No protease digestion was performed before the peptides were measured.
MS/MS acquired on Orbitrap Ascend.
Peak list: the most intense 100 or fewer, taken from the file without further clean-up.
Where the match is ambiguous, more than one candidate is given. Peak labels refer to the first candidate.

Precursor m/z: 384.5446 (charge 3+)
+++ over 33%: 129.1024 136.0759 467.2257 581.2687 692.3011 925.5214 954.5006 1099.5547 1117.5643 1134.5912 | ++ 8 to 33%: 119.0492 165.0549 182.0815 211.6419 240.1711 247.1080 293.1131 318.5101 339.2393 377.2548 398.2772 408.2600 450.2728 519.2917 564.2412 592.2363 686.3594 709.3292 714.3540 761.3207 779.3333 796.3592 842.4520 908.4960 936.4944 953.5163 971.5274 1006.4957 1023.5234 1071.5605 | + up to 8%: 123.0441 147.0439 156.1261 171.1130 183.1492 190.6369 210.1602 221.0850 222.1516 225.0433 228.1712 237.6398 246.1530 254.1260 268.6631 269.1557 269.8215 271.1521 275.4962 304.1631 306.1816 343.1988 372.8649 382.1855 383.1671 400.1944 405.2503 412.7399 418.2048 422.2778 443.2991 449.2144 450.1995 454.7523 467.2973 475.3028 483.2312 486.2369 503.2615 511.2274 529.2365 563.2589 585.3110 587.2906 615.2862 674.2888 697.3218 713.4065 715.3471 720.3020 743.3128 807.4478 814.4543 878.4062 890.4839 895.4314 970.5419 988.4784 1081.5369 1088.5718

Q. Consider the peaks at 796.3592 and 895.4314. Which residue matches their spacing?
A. The match is valine (V): gap 99.0722, residue mass 99.0684.

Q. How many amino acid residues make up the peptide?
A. A total of 9 residues.

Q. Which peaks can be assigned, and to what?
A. 182.0815 -> y1 +Y | 467.2257 -> y3 +RE | 581.2687 -> y4 +N | 709.3292 -> y5 +Q | 796.3592 -> y6 +S | 895.4314 -> y7 +V | 1023.5234 -> y8 +K | 129.1024 -> b2^2+ +KK | 443.2991 -> b4 +VS | 222.1516 -> b4^2+ | 970.5419 -> b8 | 293.1131 -> y2-H2O | 449.2144 -> y3-H2O | 450.1995 -> y3-NH3 | 563.2589 -> y4-H2O | 564.2412 -> y4-NH3 | 692.3011 -> y5-NH3 | 779.3333 -> y6-NH3 | 878.4062 -> y7-NH3 | 1006.4957 -> y8-NH3 | 503.2615 -> y8-H2O^2+ | 240.1711 -> b2-NH3 | 339.2393 -> b3-NH3 | 412.7399 -> b7-NH3^2+ | 953.5163 -> b8-NH3 | 228.1712 -> internal KV | 271.1521 -> internal NR | 382.1855 -> internal NRE-H2O | 400.1944 -> internal NRE | 136.0759 -> immonium Y

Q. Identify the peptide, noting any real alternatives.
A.
1. KKVSQNREY, 0.99

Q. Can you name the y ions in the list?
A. y1, y3, y4, y5, y6, y7 and y8.